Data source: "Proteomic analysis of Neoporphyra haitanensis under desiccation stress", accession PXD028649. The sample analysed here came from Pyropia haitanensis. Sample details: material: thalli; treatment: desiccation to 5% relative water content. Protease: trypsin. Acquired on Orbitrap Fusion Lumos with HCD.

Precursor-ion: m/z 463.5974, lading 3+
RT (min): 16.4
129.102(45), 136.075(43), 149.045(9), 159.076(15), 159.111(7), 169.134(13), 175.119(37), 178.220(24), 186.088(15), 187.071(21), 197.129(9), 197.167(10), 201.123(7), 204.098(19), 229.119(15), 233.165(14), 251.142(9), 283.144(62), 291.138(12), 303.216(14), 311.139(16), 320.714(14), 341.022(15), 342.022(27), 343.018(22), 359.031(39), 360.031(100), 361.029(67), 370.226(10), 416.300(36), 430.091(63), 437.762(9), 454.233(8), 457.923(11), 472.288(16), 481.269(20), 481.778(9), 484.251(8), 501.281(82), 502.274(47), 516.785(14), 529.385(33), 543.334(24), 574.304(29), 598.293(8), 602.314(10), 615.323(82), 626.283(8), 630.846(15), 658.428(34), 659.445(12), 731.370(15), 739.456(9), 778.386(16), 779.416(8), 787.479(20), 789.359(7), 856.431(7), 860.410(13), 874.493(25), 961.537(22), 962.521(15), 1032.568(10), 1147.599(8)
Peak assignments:
175.12 → y1
303.22 → y2
416.30 → y3
529.39 → y4
658.43 → y5
787.48 → y6
874.49 → y7
961.54 → y8
481.27 → y8++
1032.57 → y9
516.79 → y9++
1147.60 → y10
574.30 → y10++
630.85 → y11++
602.31 → b6
731.37 → b7
860.41 → b8
320.71 → y5-H2O++
457.92 → precursor-NH3+++
Top candidate: KLDASSEELLKR
Estimated confidence: 0.99
Mods: none
Chemical formula: C59H105N17O21
Precursor mass error: +2.4 ppm
Explained intensity: 26%
Cleavages seen: 11 of 11
Neutral mass: 1387.770 Da